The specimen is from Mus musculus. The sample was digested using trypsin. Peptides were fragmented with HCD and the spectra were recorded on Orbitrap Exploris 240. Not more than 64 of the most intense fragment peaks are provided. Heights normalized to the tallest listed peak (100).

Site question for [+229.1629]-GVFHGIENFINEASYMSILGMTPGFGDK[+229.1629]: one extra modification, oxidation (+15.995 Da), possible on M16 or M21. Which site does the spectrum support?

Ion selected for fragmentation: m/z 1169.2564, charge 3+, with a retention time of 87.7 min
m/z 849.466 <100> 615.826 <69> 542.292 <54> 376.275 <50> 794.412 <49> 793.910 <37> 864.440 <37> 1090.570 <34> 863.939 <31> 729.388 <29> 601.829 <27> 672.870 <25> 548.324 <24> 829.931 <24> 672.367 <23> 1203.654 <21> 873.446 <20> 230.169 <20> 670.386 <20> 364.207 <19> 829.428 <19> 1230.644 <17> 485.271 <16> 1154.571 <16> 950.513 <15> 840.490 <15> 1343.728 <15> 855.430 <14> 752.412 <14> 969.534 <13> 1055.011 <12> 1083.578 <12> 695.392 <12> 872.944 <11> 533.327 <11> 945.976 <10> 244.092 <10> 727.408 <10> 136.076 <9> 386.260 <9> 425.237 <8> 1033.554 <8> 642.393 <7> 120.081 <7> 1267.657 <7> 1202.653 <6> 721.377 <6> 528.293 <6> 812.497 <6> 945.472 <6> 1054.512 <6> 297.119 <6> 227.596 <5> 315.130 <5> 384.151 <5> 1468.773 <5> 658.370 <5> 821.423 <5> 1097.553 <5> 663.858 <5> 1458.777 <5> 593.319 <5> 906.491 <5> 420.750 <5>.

The modified site is M21, giving [+229.1629]-GVFHGIENFINEASYMSILGM[+15.9949]TPGFGDK[+229.1629]. There is a fit between y8 at 1097.553, y9 at 1154.571 and y10 at 1267.657 and M21, and none between y8 at 1097.553, y9 at 1154.571 and y10 at 1267.657 and M16.

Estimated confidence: 99%
Peak identities:
y6	849.466
b9++	615.826
b8++	542.292
y1	376.275
b12++ 13C	794.412
b12++	793.910
b14-NH3++	864.440
y9-CH4SO	1090.570
b14-H2O++	863.939
b11++	729.388
b10++ 13C	672.870
y3	548.324
b13++ 13C	829.931
b10++	672.367
y10-CH4SO	1203.654
b14++ 13C	873.446
whole tag	230.169
b4	670.386
b5++	364.207
b13++	829.428
b9	1230.644
b7++	485.271
y9	1154.571
y7	950.513
b6	840.490
b10	1343.728
y5	752.412
b7	969.534
b17-H2O++ 13C	1055.011
b8	1083.578
y4	695.392
b14++	872.944
b3	533.327
b15-H2O++ 13C	945.976
EN internal	244.092
b5	727.408
imm Y	136.076
b2	386.260
y6++	425.237
y8-CH4SO	1033.554
a4	642.393
imm F	120.081
y10	1267.657
a9	1202.653
a6	812.497
b15-H2O++	945.472
b17-H2O++	1054.512
NEA-H2O internal	297.119
NEA internal	315.130
y8	1097.553
b10-NH3++	663.858
b6++	420.750